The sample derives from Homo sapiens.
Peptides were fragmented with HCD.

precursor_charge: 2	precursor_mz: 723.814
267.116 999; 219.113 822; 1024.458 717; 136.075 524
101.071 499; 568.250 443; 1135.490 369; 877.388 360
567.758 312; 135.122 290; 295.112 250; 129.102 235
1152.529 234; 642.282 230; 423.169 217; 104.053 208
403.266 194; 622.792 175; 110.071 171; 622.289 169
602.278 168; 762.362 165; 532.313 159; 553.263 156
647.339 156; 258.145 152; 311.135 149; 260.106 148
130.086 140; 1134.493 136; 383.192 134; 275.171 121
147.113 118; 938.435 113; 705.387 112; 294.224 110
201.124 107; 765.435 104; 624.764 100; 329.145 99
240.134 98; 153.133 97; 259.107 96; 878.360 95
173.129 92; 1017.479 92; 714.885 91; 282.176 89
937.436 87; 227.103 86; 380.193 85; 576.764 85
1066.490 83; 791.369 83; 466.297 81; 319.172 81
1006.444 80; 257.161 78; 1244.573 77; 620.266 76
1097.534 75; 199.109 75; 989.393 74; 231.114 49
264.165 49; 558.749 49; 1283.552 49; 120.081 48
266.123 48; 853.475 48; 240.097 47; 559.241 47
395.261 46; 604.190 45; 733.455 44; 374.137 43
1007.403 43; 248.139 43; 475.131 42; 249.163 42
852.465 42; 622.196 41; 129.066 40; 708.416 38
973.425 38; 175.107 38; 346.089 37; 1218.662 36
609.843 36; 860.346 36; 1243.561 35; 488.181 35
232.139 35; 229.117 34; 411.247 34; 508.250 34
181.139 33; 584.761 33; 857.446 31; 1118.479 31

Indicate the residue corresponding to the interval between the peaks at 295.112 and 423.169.
Gap 128.057: glutamine (Q), residue mass 128.059.

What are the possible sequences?
YMQFDDDEKQK 99%

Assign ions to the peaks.
a2 at 267.116, y8 at 1024.458, imm. Y at 136.075, imm. Q at 101.071, y9-NH3²⁺ at 568.250, y9-NH3 at 1135.490, y7 at 877.388, y9-H2O²⁺ at 567.758, b2 at 295.112, y1-H2O at 129.102, y9 at 1152.529, y10²⁺ at 642.282, b3 at 423.169, imm. M at 104.053, y3 at 403.266, y6 at 762.362, y4 at 532.313, y5 at 647.339, y2-NH3 at 258.145, internal-MQ at 260.106, y1-NH3 at 130.086, y9-H2O at 1134.493, y2 at 275.171, y1 at 147.113, y9²⁺ at 576.764, y8-H2O at 1006.444, y2-H2O at 257.161, y10 at 1283.552, imm. F at 120.081, internal-DDDE at 475.131, internal-DDD at 346.089

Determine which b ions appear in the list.
b2 and b3.

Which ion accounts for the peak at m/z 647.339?
m/z 647.339 = y5; the last 5 residues (DEKQK), charge 1+.